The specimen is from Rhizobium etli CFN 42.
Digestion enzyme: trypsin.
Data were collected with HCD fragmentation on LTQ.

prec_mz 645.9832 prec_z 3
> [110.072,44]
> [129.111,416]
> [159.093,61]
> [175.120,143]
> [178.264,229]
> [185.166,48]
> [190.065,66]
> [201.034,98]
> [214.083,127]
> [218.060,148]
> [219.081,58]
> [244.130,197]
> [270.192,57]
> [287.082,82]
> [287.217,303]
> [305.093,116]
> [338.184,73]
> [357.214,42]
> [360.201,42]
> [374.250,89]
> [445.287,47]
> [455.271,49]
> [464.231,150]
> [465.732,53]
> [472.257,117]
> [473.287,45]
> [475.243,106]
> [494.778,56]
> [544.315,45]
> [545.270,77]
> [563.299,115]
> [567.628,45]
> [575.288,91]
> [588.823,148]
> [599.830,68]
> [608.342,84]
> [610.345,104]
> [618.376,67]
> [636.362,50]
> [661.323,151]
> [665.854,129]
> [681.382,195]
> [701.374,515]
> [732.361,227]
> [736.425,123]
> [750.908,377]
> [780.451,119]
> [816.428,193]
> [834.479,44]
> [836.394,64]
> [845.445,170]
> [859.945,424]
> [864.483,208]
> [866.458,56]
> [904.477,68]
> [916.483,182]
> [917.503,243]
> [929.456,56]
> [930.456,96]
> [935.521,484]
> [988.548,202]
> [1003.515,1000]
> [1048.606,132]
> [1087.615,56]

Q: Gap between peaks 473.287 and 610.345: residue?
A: Delta = 137.058; match: histidine (H) (residue mass 137.059).

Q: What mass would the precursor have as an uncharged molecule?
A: The expression (m/z − 1.00728) × 3 evaluates to 1934.928 Da.

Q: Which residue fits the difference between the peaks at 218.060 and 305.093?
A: Observed difference: 87.033. Matching residue: serine (S). Residue mass: 87.032.

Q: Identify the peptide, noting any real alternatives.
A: GC[Carbamidomethyl]SMVADQVAHVAHLNAR
Conf.: 99%

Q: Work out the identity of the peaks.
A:
110.072: imm(H)
175.120: y1
190.065: a2
218.060: b2
287.082: b3-H2O
305.093: b3
360.201: y3
455.271: y4-H2O
473.287: y4
494.778: y9++
544.315: y10++
599.830: y11-NH3++
608.342: y11++
610.345: y5
665.854: y12++
681.382: y6
701.374: y13++
750.908: y14++
780.451: y7
816.428: y15++
859.945: y16++
917.503: y8
988.548: y9
1087.615: y10

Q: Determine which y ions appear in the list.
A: y1, y3, y4, y5, y6, y7, y8, y9, y10, y11, y12, y13, y14, y15 and y16.

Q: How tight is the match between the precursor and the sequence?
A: A theoretical m/z of 645.9807 puts the error at +3.8 ppm.

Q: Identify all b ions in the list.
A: b2 and b3.

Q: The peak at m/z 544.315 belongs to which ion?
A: The ion y10++ accounts for m/z 544.315: the last 10 residues (VAHVAHLNAR), charge 2+.